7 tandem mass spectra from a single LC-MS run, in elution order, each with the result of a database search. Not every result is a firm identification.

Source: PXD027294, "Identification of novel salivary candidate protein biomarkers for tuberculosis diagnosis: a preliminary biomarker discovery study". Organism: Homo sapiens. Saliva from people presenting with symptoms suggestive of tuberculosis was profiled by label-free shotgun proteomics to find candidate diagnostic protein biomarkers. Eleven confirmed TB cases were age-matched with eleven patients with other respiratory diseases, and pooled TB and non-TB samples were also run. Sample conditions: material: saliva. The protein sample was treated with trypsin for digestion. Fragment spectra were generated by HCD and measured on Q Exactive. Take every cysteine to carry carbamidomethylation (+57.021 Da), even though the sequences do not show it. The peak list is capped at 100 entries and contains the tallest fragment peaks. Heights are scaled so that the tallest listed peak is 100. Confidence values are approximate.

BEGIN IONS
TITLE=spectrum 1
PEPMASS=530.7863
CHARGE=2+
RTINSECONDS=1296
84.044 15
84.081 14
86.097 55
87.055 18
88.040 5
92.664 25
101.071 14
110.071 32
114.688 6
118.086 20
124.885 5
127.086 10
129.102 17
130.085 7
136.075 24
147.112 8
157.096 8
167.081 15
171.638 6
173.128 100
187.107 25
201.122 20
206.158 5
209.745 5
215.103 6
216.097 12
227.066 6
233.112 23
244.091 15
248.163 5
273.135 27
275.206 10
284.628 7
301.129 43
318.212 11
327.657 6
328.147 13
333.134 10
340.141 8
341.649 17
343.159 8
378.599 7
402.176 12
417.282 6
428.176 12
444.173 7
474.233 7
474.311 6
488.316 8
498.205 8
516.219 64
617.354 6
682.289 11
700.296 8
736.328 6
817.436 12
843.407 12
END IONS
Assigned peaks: y1 +K at 147.112 | y2 +K(carb) at 318.212 | y3 +V at 417.282 | y4 +A at 488.316 | y5 +E at 617.354 | b2 +SL at 201.122 | y1-H2O at 129.102 | y1-NH3 at 130.085 | a2 at 173.128 | internal NEEA at 444.173 | imm(E-H2O) at 84.044 | imm(K-NH3) at 84.081 | imm(L/I) at 86.097 | imm(N) at 87.055
Sequence: SLNEEAVK(carb)K
ID confidence: medium, 75%
Other possibilities: n/a

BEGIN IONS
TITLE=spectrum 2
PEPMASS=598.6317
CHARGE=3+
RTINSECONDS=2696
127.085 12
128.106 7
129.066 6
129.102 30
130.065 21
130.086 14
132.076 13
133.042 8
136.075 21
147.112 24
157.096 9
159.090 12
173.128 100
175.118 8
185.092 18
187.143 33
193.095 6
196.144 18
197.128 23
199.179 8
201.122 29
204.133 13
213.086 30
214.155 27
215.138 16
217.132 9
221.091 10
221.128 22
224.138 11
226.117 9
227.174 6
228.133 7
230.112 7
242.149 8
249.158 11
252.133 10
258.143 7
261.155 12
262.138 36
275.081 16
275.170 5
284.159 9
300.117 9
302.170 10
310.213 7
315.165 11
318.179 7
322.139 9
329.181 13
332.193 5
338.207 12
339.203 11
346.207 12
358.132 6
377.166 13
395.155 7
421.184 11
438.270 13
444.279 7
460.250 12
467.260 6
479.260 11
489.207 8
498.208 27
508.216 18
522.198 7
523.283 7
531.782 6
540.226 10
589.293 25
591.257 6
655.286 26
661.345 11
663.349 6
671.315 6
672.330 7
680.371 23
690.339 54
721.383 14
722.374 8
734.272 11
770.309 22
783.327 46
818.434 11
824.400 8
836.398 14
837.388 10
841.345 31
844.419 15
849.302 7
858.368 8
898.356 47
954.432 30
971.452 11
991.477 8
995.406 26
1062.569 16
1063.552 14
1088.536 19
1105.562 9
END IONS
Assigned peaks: nothing assigned
Sequence: no reliable match

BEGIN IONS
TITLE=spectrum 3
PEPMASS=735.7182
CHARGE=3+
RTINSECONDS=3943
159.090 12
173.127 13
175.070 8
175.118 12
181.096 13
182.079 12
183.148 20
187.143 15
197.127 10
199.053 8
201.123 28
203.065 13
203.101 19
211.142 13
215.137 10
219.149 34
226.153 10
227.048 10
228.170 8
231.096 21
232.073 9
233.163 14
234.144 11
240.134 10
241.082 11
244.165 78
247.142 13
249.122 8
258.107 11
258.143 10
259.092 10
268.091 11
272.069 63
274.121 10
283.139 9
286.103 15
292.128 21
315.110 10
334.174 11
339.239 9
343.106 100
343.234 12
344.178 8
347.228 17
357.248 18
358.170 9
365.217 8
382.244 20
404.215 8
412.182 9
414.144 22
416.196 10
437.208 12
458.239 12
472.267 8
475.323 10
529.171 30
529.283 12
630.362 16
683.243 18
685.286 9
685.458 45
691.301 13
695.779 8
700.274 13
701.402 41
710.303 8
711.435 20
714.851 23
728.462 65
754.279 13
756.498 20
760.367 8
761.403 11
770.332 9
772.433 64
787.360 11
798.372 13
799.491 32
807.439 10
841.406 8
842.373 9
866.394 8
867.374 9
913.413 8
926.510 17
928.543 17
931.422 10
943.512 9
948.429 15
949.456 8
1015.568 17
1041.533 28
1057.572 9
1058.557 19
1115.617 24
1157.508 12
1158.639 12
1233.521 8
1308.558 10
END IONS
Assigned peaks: nothing assigned
Sequence: unassigned

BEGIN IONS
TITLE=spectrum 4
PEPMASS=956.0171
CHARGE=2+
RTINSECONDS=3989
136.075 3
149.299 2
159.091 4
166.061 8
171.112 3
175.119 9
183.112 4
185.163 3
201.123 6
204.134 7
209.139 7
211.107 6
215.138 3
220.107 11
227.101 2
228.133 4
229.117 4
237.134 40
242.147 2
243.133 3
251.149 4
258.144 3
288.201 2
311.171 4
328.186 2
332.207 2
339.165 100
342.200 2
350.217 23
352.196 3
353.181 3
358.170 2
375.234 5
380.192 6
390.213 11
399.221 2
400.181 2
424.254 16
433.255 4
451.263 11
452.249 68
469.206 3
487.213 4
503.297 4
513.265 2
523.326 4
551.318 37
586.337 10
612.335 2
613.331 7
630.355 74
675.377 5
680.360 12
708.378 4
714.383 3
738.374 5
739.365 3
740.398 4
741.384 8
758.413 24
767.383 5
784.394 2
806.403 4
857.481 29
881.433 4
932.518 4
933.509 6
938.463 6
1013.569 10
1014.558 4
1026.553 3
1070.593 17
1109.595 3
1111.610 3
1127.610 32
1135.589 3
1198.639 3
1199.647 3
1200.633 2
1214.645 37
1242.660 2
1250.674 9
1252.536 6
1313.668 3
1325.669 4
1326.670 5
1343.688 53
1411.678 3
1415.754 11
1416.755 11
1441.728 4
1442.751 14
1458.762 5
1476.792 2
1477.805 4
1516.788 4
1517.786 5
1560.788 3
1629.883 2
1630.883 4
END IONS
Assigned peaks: nothing assigned
Sequence: unknown

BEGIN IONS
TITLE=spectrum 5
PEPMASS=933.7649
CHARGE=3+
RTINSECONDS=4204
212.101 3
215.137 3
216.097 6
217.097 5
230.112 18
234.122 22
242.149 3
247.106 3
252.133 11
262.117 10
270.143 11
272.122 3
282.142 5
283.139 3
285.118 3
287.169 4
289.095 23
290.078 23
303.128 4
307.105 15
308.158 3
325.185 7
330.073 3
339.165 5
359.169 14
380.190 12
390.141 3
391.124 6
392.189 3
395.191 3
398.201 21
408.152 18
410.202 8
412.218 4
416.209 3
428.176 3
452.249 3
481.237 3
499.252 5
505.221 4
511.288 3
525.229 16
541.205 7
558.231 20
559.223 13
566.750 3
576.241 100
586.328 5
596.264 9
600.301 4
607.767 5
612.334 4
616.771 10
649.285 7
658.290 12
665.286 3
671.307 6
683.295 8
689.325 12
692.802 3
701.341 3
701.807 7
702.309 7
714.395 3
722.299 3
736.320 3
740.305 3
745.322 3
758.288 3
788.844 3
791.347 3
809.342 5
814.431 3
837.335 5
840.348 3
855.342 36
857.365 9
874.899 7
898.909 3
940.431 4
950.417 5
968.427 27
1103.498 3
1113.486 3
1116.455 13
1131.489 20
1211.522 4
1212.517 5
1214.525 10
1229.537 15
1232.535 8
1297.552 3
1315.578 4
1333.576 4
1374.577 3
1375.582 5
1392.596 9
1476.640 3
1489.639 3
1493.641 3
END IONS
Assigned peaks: y2 +QC at 307.105 | y3 +T at 408.152 | y5 +PA at 576.241 | y6 +L at 689.325 | b2 +NF at 262.117 | b3 +P at 359.169 | b6 +PSQ at 671.307 | b11 at 1116.455 | b12 +L at 1229.537 | b13 +Y at 1392.596 | b14 +T at 1493.641 | y2-H2O at 289.095 | y2-NH3 at 290.078 | y3-H2O at 390.141 | y3-NH3 at 391.124 | y5-H2O at 558.231 | b8-NH3 at 840.348 | b12-H2O at 1211.522 | b12-NH3 at 1212.517 | b13-H2O at 1374.577 | b13-NH3 at 1375.582 | a2 at 234.122 | internal TQ-H2O at 212.101 | internal LT at 215.137 | internal SQ at 216.097 | internal TQ at 230.112 | internal QL at 242.149 | internal PAT-H2O at 252.133 | internal PAT at 270.143 | internal PPS at 282.142 | internal SSQ-H2O at 285.118 | internal SSQ at 303.128 | internal PATQ at 398.201 | internal PPSQ at 410.202 | internal SSQL at 416.209 | internal PSQD at 428.176 | internal PPSQD at 525.229 | internal PPSQDA at 596.264
Sequence: NFPPSQDASGDLYTTSSQLTLPATQC
ID confidence: fairly high, 90%
Other possibilities: n/a

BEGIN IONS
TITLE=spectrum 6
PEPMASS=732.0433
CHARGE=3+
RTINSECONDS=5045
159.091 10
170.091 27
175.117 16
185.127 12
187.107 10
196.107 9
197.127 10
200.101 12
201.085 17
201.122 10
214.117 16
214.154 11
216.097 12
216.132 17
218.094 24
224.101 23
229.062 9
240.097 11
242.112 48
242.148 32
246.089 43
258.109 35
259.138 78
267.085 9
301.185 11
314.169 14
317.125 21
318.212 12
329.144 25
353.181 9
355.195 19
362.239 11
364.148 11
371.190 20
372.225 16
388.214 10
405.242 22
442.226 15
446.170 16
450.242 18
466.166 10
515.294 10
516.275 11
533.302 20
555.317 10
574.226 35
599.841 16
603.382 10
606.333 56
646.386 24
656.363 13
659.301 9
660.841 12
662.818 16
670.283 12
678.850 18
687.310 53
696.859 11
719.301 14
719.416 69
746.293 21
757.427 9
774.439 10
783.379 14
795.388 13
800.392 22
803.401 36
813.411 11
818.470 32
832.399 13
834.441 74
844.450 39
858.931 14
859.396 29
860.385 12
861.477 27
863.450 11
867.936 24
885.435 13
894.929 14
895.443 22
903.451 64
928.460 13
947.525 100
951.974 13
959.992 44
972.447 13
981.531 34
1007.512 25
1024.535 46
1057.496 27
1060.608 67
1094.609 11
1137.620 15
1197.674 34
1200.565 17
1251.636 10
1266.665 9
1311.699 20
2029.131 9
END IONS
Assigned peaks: y2 +K(carb)K at 318.212 | y3 +S at 405.242 | y4 +Q at 533.302 | y5 +I at 646.386 | y6 +Q at 774.439 | y7 +S at 861.477 | y8 +Y at 1024.535 | y9 +I at 1137.620 | y10 +E at 1266.665 | b2 +NM at 246.089 | b3 +A at 317.125 | b4 +E at 446.170 | b5 +Q at 574.226 | b6 +I at 687.310 | b7 +I at 800.392 | b8 +Q at 928.460 | b9 +E at 1057.496 | y2-NH3 at 301.185 | y3-NH3 at 388.214 | y4-H2O at 515.294 | y4-NH3 at 516.275 | y7-NH3 at 844.450 | y8-NH3 at 1007.512 | b2-NH3 at 229.062 | b6-NH3 at 670.283 | a2 at 218.094 | internal AEQ at 329.144 | internal EQI-H2O at 353.181 | internal EQI at 371.190 | internal AEQI at 442.226
Sequence: NMAEQIIQEIYSQIQSK(carb)K
ID confidence: fairly high, 90%
Other possibilities: n/a

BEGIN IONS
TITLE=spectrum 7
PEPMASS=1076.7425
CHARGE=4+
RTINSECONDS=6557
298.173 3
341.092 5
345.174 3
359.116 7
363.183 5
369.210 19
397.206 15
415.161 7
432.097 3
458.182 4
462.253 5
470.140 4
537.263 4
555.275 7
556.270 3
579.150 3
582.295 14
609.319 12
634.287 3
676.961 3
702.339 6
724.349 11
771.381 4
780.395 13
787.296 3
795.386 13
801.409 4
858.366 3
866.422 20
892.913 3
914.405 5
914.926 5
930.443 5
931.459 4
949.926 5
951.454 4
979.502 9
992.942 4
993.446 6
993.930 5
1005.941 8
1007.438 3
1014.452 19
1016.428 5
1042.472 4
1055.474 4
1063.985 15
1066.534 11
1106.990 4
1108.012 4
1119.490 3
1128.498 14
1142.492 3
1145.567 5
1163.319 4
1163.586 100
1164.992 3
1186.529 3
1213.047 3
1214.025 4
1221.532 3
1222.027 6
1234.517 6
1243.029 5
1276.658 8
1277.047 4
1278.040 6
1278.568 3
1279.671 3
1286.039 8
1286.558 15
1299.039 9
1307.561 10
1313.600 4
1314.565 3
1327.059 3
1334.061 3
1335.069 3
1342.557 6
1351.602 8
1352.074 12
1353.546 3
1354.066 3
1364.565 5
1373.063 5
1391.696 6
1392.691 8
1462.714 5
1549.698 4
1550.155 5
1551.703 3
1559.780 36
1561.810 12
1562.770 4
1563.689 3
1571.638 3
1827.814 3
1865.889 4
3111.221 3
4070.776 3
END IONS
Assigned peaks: y3 +ESK at 363.183 | y4 +V at 462.253 | y5 +F at 609.319 | y6 +D at 724.349 | y7 +A at 795.386 | y8 +A at 866.422 | y9 +L at 979.502 | y10 +S at 1066.534 | y11 +P at 1163.586 | y11^2+ at 582.295 | y12 +L at 1276.658 | y13 +D at 1391.696 | y14 +A at 1462.714 | y15 +P at 1559.780 | y15^2+ at 780.395 | y28^2+ at 1551.703 | b4 at 579.150 | b14 at 1827.814 | b14^2+ at 914.405 | b15^2+ +A at 949.926 | b16^2+ +E at 1014.452 | b17^2+ +V at 1063.985 | b18^2+ +E at 1128.498 | b20^2+ +ND at 1243.029 | b21^2+ +E at 1307.561 | b22^2+ +M at 1373.063 | b35 at 4070.776 | y3-H2O at 345.174 | y11-H2O at 1145.567 | y15-H2O^2+ at 771.381 | b3-H2O at 432.097 | b16-NH3^2+ at 1005.941 | b18-H2O^2+ at 1119.490 | b20-NH3^2+ at 1234.517 | b21-NH3^2+ at 1299.039 | b22-NH3^2+ at 1364.565 | internal LPS at 298.173 | internal END at 359.116 | internal PSLA at 369.210 | internal PADL at 397.206 | internal MPAD at 415.161 | internal VEND at 458.182 | internal PSLAAD at 555.275 | y13 M+1 at 1392.691
Sequence: ECCEK(carb)PLLEKSHCIAEVENDEMPADLPSLAADFVESK
ID confidence: medium, 75%
Other possibilities: ECCEKPLLEK(carb)SHCIAEVENDEMPADLPSLAADFVESK - very low, 10%